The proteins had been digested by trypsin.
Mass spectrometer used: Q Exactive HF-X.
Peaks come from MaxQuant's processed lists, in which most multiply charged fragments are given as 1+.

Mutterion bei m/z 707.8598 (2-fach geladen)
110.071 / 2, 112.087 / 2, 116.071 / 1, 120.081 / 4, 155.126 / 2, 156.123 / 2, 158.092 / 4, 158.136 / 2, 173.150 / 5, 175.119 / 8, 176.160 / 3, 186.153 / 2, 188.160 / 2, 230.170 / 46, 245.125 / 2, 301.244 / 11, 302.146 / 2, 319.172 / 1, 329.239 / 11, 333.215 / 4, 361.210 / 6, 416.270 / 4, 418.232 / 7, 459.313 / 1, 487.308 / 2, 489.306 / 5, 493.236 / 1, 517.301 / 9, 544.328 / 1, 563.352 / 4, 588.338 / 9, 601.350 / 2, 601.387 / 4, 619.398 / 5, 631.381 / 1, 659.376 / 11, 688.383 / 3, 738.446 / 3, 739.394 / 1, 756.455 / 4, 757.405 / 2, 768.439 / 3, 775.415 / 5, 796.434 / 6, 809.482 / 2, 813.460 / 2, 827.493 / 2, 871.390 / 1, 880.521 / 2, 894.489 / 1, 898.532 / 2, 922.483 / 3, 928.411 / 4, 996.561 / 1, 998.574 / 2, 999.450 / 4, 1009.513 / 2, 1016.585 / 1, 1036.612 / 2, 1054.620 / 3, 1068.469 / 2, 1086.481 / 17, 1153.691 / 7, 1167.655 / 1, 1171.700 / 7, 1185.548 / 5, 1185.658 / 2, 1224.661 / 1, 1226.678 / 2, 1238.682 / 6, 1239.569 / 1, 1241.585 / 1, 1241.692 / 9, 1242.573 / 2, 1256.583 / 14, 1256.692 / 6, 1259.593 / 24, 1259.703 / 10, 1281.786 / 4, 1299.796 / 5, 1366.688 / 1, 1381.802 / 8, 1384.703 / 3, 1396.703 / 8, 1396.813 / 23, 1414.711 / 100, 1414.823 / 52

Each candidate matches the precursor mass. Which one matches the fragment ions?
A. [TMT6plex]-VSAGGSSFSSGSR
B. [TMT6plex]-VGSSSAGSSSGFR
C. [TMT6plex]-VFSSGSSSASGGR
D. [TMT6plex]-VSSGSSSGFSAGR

(A)

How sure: 0.99
Peak annotations:
mz,ion
1414.71,precursor
230.17,cleaved tag
1086.48,y12
329.24,b1
301.24,a1
175.12,y1
775.42,b7
928.41,y10
416.27,b2
120.08,imm(F)
999.45,y11
158.09,y1-NH3
688.38,b6
922.48,b8
302.15,y3-NH3
245.13,y2-NH3
487.31,b3
1068.47,y12-H2O
757.41,b7-H2O
1009.51,b9
601.35,b5
112.09,imm(R-NH3)
544.33,b4
319.17,y3
459.31,a3
894.49,a8
871.39,y9
493.24,y5